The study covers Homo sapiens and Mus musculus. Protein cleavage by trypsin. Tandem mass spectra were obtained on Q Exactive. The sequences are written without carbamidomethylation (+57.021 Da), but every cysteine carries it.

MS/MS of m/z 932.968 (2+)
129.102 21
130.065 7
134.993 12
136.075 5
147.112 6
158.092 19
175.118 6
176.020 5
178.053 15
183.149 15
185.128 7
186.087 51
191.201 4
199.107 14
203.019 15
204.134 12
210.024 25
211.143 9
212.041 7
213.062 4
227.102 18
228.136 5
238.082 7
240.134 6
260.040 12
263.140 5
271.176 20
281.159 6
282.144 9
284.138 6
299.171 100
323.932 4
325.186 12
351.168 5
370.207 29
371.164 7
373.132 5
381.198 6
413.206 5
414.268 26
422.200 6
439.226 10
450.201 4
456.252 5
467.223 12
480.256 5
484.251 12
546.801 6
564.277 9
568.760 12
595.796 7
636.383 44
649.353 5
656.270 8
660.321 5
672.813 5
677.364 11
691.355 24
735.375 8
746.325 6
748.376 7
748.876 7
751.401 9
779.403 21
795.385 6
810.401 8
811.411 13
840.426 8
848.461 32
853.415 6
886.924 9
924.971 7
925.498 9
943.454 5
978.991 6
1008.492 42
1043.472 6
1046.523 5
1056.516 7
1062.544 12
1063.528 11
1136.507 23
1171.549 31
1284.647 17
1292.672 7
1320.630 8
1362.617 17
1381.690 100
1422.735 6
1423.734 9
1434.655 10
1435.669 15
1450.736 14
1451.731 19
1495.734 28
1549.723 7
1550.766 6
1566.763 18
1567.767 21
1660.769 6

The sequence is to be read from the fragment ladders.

Converting the precursor at m/z 932.968 (2+) to neutral mass gives 1863.921 Da.

Start at 19.018 (water plus a proton) and follow the y series from the C-terminus:
y1 147.112: +128.094 = K
y2 204.134: +57.022 = G
y(n) 636.383: +432.249 = a gap (residues unknown)
y(n) 751.401: +115.018 = D
y(n) 848.461: +97.060 = P
y(n) 1008.492: +160.031 = C(+57.02)
y(n) 1171.549: +163.057 = Y
y(n) 1284.647: +113.098 = L/I
y(n) 1381.690: +97.043 = P
y(n) 1495.734: +114.044 = N
y(n) 1566.763: +71.029 = A
From the final y ion to the full peptide (MH+): 298.17 = a gap (residues unknown)

b ions: N-terminus first, starting mass one proton (1.007):
b2 186.087: +185.080 = perhaps A + N, or G + Q (order unknown)
b3 299.171: +113.084 = L/I
b4 370.207: +71.036 = A
b5 484.251: +114.044 = N

Sequence with mass gaps: <185.080>LANPLYCPD<432.249>GK. L = Leu or Ile.

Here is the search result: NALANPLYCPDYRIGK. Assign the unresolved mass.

NA accounts for the 185.080 gap (calc. 185.080).
YRI accounts for the 432.249 gap (calc. 432.249).
The peptide's calculated mass is 1863.930 Da.

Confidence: confident
Peak identities: 147.112 y1; 204.134 y2; 636.383 y5; 751.401 y6; 848.461 y7; 1008.492 y8; 1171.549 y9; 1284.647 y10; 1381.690 y11; 691.355 y11^2; 1495.734 y12; 748.376 y12^2; 1566.763 y13; 840.426 y14^2; 186.087 b2; 299.171 b3; 370.207 b4; 484.251 b5; 129.102 y1-18; 1549.723 y13-17; 281.159 b3-18; 282.144 b3-17; 467.223 b5-17; 564.277 b6-17; 677.364 b7-17; 158.092 a2; 271.176 a3; 456.252 a5; 183.149 int. PL-28; 185.128 int. AL; 211.143 int. PL; 325.186 int. NPL; 136.075 imm(Y); 748.876 y12^2 13C; 1567.767 y13 13C